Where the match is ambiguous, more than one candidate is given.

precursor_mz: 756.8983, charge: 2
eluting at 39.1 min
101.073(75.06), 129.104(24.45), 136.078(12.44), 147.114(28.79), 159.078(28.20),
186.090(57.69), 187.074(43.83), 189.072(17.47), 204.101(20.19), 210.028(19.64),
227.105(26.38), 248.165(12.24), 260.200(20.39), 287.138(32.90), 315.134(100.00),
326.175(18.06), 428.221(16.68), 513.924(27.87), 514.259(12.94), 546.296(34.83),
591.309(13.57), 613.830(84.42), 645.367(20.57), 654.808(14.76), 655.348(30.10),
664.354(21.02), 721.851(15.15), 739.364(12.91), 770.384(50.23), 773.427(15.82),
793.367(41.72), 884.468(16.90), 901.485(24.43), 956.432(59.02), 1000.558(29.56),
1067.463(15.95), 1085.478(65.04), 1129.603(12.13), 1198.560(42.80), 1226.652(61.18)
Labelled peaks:
147.114	y1 +K
260.200	y2 +L
546.296	y5 +GND
645.367	y6 +V
773.427	y7 +Q
901.485	y8 +Q
1000.558	y9 +V
1129.603	y10 +E
1226.652	y11 +P
613.830	y11^2
664.354	y12^2 +T
186.090	b2 +AN
287.138	b3 +T
129.104	y1-18
655.348	y12-18^2
326.175	int PEV
101.073	imm Q
Match: ANTPEVQQVGNDLK
Match confidence: 0.99
PTMs: none; Chemical formula: C63H105N19O24; Precursor error: +15.9 ppm; Explained intensity: 46%; Bond coverage: 10 of 13; Precursor neutral mass: 1511.782 Da; Order not fixed by the main ion series: A1-N2, G10-D12
Likely co-fragmented peptide: DAQIEYSDDDITK, 2+, precursor 756.85. Ions: b2 187.074, y2 248.165, b3 315.134, b4 428.221, y5 591.309, y7 793.367, y8 956.432, y9 1085.478, y10 1198.560

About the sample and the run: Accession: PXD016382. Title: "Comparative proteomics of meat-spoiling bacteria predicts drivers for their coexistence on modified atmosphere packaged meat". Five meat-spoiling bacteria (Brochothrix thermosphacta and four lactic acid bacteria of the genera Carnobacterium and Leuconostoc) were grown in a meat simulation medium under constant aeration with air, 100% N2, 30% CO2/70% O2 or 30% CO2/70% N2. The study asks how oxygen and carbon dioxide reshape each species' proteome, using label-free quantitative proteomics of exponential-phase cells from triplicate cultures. Sample conditions: material: bacterial cells; medium: meat simulation medium; time: exponential growth phase. Protease used: trypsin. Fragment spectra were generated by HCD and measured on Q Exactive HF-X.